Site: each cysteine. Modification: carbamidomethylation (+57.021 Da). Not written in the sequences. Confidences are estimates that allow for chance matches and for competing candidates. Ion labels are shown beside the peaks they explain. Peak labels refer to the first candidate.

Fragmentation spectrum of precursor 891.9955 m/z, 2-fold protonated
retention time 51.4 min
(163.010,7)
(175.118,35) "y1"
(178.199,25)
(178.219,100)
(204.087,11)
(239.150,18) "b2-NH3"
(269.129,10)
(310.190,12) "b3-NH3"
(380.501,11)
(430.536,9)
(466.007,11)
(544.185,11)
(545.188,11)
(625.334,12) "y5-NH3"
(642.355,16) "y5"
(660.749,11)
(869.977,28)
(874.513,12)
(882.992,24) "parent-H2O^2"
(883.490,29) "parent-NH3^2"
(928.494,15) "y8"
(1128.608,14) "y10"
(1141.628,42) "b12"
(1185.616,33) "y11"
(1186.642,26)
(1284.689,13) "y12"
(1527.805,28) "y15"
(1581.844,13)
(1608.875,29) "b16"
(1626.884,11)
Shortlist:
#1 VRAATVGSLASQPLQER - probable
PTMs: none | Molecular formula: C75H131N25O25 | Calculated mass: 1781.9748 Da | Share of listed intensity explained: 51% | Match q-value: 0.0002 | Protein match: Apolipoprotein E (APOE, Q28502) | Position in protein: 189-205 | Organism: Macaca mulatta | Order not fixed by the main ion series: V1-R2, A3-T5, S8-L9, A10-Q12, P13-E16

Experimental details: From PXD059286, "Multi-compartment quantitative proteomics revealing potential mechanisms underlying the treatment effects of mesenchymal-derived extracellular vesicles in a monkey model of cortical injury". Organism: Macaca mulatta. Conditions of this sample: material: depleted plasma; health: cortical injury of primary motor cortex; time: 14 days after injury (before second infusion). Proteins were cut into peptides with trypsin. Instrument and fragmentation method: Orbitrap Fusion Lumos, HCD.